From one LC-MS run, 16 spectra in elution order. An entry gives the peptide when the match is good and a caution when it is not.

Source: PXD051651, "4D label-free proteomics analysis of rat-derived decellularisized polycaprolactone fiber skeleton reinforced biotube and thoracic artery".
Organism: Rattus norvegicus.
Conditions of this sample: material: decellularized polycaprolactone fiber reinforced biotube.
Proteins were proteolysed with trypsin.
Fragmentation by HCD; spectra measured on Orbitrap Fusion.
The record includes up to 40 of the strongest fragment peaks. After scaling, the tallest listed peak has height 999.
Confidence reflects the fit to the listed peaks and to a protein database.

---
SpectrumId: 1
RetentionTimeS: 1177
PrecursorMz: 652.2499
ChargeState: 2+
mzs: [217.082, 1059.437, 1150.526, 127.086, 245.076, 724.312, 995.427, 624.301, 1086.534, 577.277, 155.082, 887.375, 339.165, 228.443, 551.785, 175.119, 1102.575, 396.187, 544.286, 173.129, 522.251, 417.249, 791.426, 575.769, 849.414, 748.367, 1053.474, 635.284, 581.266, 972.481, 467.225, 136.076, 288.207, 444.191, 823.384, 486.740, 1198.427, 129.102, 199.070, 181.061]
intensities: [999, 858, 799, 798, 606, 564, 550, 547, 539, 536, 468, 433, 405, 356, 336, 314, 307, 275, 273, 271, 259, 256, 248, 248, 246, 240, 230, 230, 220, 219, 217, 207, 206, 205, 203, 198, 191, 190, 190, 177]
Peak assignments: 175.12 (y1), 288.21 (y2), 417.25 (y3), 577.28 (y4), 724.31 (y5), 887.38 (y6), 444.19 (y6++), 1059.44 (y8), 245.08 (b2), 995.43 (y8-CH4SO), 217.08 (a2), 136.08 (Imm-Y)
Best candidate: DEGDYM[+15.9949]C[+57.0215]ELR (99%)
Bond coverage: 7 of 9 | Protein: Thy-1 membrane glycoprotein (Thy1, P01830) | Protein positions: 98-107 | Observed mass: 1302.485 Da

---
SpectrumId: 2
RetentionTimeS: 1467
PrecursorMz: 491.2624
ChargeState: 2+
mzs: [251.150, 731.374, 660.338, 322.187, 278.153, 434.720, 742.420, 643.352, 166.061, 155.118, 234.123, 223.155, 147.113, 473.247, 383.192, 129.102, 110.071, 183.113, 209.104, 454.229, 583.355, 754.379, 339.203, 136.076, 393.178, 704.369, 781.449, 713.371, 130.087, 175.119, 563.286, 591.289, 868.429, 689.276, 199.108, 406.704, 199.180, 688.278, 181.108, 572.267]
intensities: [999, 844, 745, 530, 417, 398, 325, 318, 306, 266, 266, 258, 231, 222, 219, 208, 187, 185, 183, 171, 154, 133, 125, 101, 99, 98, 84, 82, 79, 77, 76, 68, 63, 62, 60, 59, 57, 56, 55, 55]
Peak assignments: 147.11 (y1), 278.15 (y2), 393.18 (y3), 563.29 (y5), 660.34 (y6), 731.37 (y7), 868.43 (y8), 434.72 (y8++), 251.15 (b2), 322.19 (b3), 704.37 (b7), 129.10 (y1-H2O), 130.09 (y1-NH3), 713.37 (y7-H2O), 223.16 (a2), 181.11 (int HA-CO), 209.10 (int HA), 339.20 (int APGL), 383.19 (int PGLD), 110.07 (Imm-H)
Best candidate: LHAPGLDMK (99%)
Bond coverage: 7 of 8 | Protein: AHNAK nucleoprotein (Ahnak, A0ABK0LFP9) | Protein positions: 5126-5134 | Observed mass: 980.510 Da

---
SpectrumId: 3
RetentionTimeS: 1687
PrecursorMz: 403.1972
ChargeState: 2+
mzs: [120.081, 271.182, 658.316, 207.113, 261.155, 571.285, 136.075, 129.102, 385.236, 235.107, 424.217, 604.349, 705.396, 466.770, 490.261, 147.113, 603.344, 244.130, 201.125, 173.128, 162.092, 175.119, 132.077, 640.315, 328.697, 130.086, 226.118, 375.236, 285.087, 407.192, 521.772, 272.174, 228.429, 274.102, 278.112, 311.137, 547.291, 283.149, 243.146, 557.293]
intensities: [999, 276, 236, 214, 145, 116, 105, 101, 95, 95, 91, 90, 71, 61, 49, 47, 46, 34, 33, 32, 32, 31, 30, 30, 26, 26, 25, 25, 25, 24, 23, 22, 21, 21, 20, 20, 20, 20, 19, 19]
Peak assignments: 175.12 (y1), 272.17 (y2), 571.29 (y5), 658.32 (y6), 235.11 (b2), 207.11 (a2), 120.08 (Imm-F)
Best candidate: FSPDSPR (85%); anything else (15%)
Bond coverage: 4 of 6 | Observed mass: 804.380 Da

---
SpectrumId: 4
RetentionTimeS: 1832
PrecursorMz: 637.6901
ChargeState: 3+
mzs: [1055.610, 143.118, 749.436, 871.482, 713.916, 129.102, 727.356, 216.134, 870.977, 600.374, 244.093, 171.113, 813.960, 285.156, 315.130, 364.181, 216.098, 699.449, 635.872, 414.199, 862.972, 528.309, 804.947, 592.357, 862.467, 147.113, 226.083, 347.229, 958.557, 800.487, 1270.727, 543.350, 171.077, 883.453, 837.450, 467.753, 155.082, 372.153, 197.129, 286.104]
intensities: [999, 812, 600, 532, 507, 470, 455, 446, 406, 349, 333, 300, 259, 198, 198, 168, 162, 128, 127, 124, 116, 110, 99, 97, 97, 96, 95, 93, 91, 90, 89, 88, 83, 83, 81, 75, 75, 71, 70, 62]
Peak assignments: 147.11 (y1), 347.23 (y3), 543.35 (y5), 600.37 (y6), 800.49 (y8), 958.56 (y10), 1055.61 (y11), 528.31 (y11++), 592.36 (y12++), 1270.73 (y13), 635.87 (y13++), 713.92 (y15++), 749.44 (y16++), 813.96 (y17++), 870.98 (y18++), 171.11 (b2), 285.16 (b3), 414.20 (b4), 129.10 (y1-H2O), 804.95 (y17-H2O++), 862.47 (y18-NH3++), 143.12 (a2), 155.08 (int GP), 197.13 (int PV), 216.10 (int NE-CO), 216.13 (int SK), 226.08 (int NE-H2O), 244.09 (int NE), 315.13 (int NEA), 372.15 (int NEAG), 862.97 (y18-NH3++ 13C), 871.48 (y18++ 13C)
Best candidate: AVNEAGVSKPSATVGPVTVK (99%)
Bond coverage: 13 of 19 | Observed mass: 1910.048 Da

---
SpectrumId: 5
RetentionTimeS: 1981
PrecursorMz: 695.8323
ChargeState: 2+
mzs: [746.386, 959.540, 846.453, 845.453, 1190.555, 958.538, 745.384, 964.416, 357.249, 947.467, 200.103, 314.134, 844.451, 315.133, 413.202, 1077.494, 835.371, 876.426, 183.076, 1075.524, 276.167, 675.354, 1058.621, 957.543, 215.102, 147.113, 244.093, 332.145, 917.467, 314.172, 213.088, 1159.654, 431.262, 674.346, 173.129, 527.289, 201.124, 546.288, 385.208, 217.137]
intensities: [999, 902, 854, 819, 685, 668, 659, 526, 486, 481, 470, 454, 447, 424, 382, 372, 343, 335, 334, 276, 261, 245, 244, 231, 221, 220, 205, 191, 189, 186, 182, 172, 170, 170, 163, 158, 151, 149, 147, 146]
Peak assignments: 276.17 (y2), 835.37 (y7), 964.42 (y8), 1077.49 (y9), 215.10 (b2), 314.17 (b3)
Best candidate: VDVLENQAMDTR (90%)
Bond coverage: 5 of 11 | Observed mass: 1389.650 Da
Apparently also in the isolation window: ETTVLVAQDGNIK (2+, m/z 694.38): 147.11 (y1), 332.15 (b3), 431.26 (y4), 546.29 (y5), 674.35 (y6), 745.38 (y7), 844.45 (y8)

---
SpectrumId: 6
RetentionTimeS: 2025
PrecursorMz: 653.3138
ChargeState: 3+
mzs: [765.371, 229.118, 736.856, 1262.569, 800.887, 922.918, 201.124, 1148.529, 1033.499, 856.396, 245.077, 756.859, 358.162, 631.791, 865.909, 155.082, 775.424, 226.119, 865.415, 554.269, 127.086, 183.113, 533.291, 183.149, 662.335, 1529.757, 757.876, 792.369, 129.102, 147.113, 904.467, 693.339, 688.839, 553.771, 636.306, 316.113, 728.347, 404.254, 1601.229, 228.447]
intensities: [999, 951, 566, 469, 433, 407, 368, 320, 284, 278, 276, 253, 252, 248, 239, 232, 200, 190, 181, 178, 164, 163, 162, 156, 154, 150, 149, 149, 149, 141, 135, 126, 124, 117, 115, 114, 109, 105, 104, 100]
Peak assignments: 147.11 (y1), 404.25 (y3), 533.29 (y4), 662.34 (y5), 775.42 (y6), 904.47 (y7), 1033.50 (y8), 1148.53 (y9), 1262.57 (y10), 631.79 (y10++), 736.86 (y12++), 1529.76 (y13), 765.37 (y13++), 800.89 (y14++), 865.42 (y15++), 922.92 (y16++), 229.12 (b2), 358.16 (b3), 129.10 (y1-H2O), 728.35 (y12-NH3++), 756.86 (y13-NH3++), 792.37 (y14-NH3++), 856.40 (y15-H2O++), 201.12 (a2), 127.09 (int GP-CO), 155.08 (int GP), 226.12 (int AGP), 245.08 (int DE), 316.11 (int DEA), 865.91 (y15++ 13C)
Best candidate: IDEAGPLNDEELEEKEK (99%)
Bond coverage: 14 of 16 | Protein: SWI/SNF related, matrix associated, actin dependent regulator of chromatin, subfamily a, member 5 (Smarca5, A0A8I5ZQQ5) | Protein positions: 819-835 | Observed mass: 1956.920 Da

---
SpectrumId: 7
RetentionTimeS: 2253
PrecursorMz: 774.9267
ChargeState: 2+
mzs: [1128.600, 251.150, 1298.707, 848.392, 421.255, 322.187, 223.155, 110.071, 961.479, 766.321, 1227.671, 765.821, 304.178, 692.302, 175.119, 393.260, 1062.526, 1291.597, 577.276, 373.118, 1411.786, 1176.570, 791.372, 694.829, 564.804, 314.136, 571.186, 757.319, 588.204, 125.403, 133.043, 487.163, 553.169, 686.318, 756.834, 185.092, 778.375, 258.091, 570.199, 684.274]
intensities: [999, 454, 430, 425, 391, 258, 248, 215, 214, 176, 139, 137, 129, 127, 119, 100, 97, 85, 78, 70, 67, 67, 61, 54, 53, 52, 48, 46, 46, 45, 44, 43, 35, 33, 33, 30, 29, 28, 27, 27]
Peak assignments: 175.12 (y1), 1128.60 (y10), 564.80 (y10++), 1227.67 (y11), 1298.71 (y12), 1411.79 (y13), 251.15 (b2), 322.19 (b3), 421.26 (b4), 304.18 (b3-H2O), 223.16 (a2), 393.26 (a4), 110.07 (Imm-H)
Best candidate: HLAVPATQQLTVDR (90%)
Bond coverage: 5 of 13 | Protein: Nidogen-2 (Nid2, B5DFC9) | Protein positions: 731-744 | Observed mass: 1547.839 Da
Apparently also in the isolation window: C[+57.0215]PDNTLGVDC[+57.0215]IER (2+, m/z 774.84): 258.09 (b2), 373.12 (b3), 487.16 (b4), 577.28 (y4), 588.20 (b5), 692.30 (y5), 791.37 (y6), 848.39 (y7), 961.48 (y8), 1062.53 (y9), 1176.57 (y10), 1291.60 (y11)

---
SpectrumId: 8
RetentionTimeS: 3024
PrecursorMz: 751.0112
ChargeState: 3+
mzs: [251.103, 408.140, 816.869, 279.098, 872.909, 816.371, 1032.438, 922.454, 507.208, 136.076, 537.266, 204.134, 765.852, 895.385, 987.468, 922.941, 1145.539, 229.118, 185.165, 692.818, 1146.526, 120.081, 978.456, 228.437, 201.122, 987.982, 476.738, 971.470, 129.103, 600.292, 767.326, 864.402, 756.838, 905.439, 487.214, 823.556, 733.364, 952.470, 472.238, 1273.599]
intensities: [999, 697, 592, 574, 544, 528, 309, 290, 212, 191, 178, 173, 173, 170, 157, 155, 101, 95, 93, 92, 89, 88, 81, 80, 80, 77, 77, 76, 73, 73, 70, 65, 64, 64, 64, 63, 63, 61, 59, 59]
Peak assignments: 204.13 (y2), 537.27 (y5), 767.33 (y7), 895.39 (y8), 1032.44 (y9), 1145.54 (y10), 1273.60 (y11), 765.85 (y13++), 816.37 (y14++), 872.91 (y15++), 922.45 (y16++), 279.10 (b2), 408.14 (b3), 507.21 (b4), 978.46 (b8), 129.10 (y1-H2O), 692.82 (y12-NH3++), 756.84 (y13-H2O++), 864.40 (y15-NH3++), 251.10 (a2), 201.12 (int EV-CO), 229.12 (int EV), 487.21 (int TEQQ), 120.08 (Imm-F), 136.08 (Imm-Y), 816.87 (y14++ 13C)
Best candidate: DYEVITEQQIHQDDFGEGK (99%)
Bond coverage: 12 of 18 | Protein: Elongator complex protein 1 (Elp1, Q8VHU4) | Protein positions: 139-157 | Observed mass: 2250.012 Da

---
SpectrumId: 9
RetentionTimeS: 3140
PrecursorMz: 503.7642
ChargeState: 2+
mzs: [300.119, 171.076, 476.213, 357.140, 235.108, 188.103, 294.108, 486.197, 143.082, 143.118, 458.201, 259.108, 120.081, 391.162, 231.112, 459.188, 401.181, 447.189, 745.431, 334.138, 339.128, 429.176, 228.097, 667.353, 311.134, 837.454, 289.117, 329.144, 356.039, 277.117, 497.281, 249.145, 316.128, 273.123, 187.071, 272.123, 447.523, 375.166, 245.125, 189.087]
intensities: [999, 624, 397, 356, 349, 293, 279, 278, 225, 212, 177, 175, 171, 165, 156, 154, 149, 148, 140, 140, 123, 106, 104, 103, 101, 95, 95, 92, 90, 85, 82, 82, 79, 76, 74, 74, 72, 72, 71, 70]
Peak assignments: 235.11 (a2), 120.08 (Imm-F)
Best candidate: DFNLLEQK (60%); anything else (40%)
Observed mass: 1005.514 Da

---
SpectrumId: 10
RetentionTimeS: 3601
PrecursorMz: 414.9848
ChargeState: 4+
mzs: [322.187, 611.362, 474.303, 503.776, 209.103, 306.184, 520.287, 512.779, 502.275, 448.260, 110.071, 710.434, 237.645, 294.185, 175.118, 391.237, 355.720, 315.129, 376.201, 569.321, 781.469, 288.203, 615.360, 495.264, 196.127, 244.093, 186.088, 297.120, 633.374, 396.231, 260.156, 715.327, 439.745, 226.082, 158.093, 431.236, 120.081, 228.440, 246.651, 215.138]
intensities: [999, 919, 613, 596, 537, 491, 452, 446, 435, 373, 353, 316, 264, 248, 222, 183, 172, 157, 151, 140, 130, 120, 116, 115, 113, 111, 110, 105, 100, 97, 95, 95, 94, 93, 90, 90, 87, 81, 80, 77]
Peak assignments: 175.12 (y1), 288.20 (y2), 474.30 (y4), 611.36 (y5), 306.18 (y5++), 710.43 (y6), 355.72 (y6++), 781.47 (y7), 391.24 (y7++), 448.26 (y8++), 512.78 (y9++), 569.32 (y10++), 209.10 (b2), 322.19 (b3), 520.29 (b5), 633.37 (b6), 158.09 (y1-NH3), 439.75 (y8-NH3++), 503.78 (y9-H2O++), 502.28 (b5-H2O), 615.36 (b6-H2O), 186.09 (int NA), 215.14 (int TI), 226.08 (int EN-H2O), 244.09 (int EN), 297.12 (int ENA-H2O), 315.13 (int ENA), 110.07 (Imm-H)
Best candidate: AHLPTIENAVHSVLR (99%)
Bond coverage: 11 of 14 | Protein: Inhibitor of nuclear factor kappa-B kinase-interacting protein (Ikbip, Q5EAJ6) | Protein positions: 268-282 | Observed mass: 1655.910 Da

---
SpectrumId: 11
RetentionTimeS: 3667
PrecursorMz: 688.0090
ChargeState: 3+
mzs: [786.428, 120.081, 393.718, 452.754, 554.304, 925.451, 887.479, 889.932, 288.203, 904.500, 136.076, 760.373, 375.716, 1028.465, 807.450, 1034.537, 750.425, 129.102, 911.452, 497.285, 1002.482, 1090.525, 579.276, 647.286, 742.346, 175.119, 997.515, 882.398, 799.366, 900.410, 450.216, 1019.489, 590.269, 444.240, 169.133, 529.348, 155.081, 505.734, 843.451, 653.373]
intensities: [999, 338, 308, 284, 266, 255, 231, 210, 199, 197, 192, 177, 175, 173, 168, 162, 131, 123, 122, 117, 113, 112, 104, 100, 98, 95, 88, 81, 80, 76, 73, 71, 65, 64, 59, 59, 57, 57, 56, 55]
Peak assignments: 175.12 (y1), 288.20 (y2), 529.35 (y4), 786.43 (y6), 393.72 (y6++), 887.48 (y7), 444.24 (y7++), 1034.54 (y8), 579.28 (b5), 742.35 (b6), 799.37 (b7), 900.41 (b8), 1028.47 (b9), 882.40 (b8-H2O), 505.73 (b9-H2O++), 120.08 (Imm-F), 136.08 (Imm-Y)
Best candidate: KYESAYGTQFTPC[+57.0215]QLLR (99%)
Bond coverage: 10 of 16 | Protein: Trifunctional enzyme subunit alpha, mitochondrial (Hadha, Q64428) | Protein positions: 735-751 | Observed mass: 2061.005 Da

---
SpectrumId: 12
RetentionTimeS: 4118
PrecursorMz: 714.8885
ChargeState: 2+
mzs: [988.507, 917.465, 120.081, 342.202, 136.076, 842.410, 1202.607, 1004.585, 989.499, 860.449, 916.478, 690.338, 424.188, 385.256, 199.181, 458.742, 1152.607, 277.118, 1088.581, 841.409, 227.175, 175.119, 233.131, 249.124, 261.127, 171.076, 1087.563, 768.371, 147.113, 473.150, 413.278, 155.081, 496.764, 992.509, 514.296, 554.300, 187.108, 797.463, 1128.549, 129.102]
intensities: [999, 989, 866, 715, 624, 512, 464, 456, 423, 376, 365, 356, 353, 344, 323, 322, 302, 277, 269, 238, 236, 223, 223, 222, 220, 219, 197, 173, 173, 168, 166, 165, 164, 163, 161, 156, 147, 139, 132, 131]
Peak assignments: 175.12 (y1), 690.34 (y6), 860.45 (y8), 917.47 (y9), 988.51 (y10), 1087.56 (y11), 1202.61 (y12), 227.18 (b2), 342.20 (b3), 199.18 (a2)
Best candidate: LLDVAGGLGTDELR (99%)
Bond coverage: 7 of 13 | Observed mass: 1427.762 Da

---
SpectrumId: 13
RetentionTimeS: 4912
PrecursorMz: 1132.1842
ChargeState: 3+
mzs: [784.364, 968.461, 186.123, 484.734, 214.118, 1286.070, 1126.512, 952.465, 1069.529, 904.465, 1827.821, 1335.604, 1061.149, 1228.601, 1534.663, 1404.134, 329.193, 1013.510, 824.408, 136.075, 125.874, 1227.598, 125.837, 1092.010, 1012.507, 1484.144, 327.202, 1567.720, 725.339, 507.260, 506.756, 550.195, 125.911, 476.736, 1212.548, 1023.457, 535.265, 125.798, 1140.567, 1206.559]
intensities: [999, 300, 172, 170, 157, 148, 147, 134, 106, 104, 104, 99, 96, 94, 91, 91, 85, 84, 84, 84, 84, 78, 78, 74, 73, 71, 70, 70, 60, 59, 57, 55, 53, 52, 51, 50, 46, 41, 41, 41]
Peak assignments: 1567.72 (y13), 784.36 (y13++), 1286.07 (y21++), 1335.60 (y22++), 1404.13 (y23++), 1484.14 (y24++), 1534.66 (y25++), 1023.46 (y25+++), 1061.15 (y26+++), 214.12 (b2), 327.20 (b3), 725.34 (b6), 824.41 (b7), 1212.55 (b10), 1827.82 (b15), 186.12 (a2), 1126.51 (parent-NH3+++)
Best candidate: NVLTC[+57.0215]HVC[+57.0215]LDIC[+57.0215]NIDPSC[+57.0215]GFGNWRPSFR (90%)
Bond coverage: 8 of 27 | Observed mass: 3393.531 Da

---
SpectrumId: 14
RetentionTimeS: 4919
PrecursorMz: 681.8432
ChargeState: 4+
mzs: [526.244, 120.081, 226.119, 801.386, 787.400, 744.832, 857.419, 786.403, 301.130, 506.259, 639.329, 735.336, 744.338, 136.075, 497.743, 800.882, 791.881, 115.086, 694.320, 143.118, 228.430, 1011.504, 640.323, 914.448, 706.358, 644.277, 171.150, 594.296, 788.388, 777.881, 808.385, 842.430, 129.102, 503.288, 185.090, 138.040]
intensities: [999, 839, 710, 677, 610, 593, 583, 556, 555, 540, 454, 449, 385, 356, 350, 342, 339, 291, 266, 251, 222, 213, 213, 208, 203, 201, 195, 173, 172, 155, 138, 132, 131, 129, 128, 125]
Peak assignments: 526.24 (y4), 639.33 (y5), 786.40 (y6), 914.45 (y7), 1011.50 (y8), 506.26 (y8++), 301.13 (b2), 644.28 (b10++), 744.34 (b12++), 800.88 (b13++), 857.42 (b14++), 497.74 (y8-NH3++), 735.34 (b12-H2O++), 791.88 (b13-H2O++), 226.12 (int PQ), 120.08 (Imm-F), 136.08 (Imm-Y)
Best candidate: YHQYIVEC[+57.0215]HGVTLLPQFLGMYR (90%)
Bond coverage: 9 of 21 | Observed mass: 2723.344 Da

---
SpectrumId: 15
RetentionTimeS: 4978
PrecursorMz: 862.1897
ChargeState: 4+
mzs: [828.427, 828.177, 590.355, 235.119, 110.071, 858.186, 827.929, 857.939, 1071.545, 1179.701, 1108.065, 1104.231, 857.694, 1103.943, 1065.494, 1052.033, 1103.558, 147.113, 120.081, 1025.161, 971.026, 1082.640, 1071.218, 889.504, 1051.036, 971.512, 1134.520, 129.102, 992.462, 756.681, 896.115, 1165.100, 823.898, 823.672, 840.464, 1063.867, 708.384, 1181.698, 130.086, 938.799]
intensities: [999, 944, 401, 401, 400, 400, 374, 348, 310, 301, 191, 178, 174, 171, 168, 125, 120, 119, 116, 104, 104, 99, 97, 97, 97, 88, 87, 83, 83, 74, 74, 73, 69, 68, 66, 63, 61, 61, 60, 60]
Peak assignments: 147.11 (y1), 1082.64 (y9), 1179.70 (y10), 590.36 (y10++), 889.50 (y15++), 971.03 (y16++), 1051.04 (y17++), 1108.07 (y18++), 896.12 (y22+++), 1071.22 (y27+++), 1103.56 (y28+++), 827.93 (y28++++), 235.12 (b2), 1065.49 (b18++), 1025.16 (b26+++), 129.10 (y1-H2O), 130.09 (y1-NH3), 857.69 (parent-H2O++++), 857.94 (parent-NH3++++), 110.07 (Imm-H), 120.08 (Imm-F), 828.18 (y28++++ 13C), 828.43 (y28++++ 13C2), 858.19 (parent-NH3++++ 13C), 1071.55 (y27+++ 13C)
Best candidate: HPPENGKPNFLNC[+57.0215]YVSQFHPPQIEIELLK (90%)
Bond coverage: 12 of 28 | Protein: Beta-2-microglobulin (B2m, P07151) | Protein positions: 33-61 | Observed mass: 3444.730 Da

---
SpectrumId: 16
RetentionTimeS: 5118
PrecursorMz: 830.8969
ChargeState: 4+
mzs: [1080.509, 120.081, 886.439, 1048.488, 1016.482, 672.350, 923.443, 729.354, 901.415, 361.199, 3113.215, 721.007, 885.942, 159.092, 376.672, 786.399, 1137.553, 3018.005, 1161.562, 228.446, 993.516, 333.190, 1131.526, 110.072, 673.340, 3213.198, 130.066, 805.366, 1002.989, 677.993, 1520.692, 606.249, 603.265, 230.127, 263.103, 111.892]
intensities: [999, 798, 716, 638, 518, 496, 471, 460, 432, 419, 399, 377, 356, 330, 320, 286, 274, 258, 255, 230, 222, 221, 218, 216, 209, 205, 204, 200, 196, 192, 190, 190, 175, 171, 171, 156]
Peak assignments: 361.20 (y2), 672.35 (y5), 786.40 (y6), 901.42 (y7), 1048.49 (y8), 1161.56 (y9), 1520.69 (b13), 923.44 (b16++), 1016.48 (b17++), 677.99 (b17+++), 1080.51 (b18++), 729.35 (y11-H2O++), 263.10 (int FD), 110.07 (Imm-H), 120.08 (Imm-F), 159.09 (Imm-W)
Best candidate: LLSTSHYDTDHLHPDLWQIFDNPVDWR (90%)
Bond coverage: 9 of 26 | Protein: Multifunctional procollagen lysine hydroxylase and glycosyltransferase LH3 (Plod3, Q5U367) | Protein positions: 518-544 | Observed mass: 3319.558 Da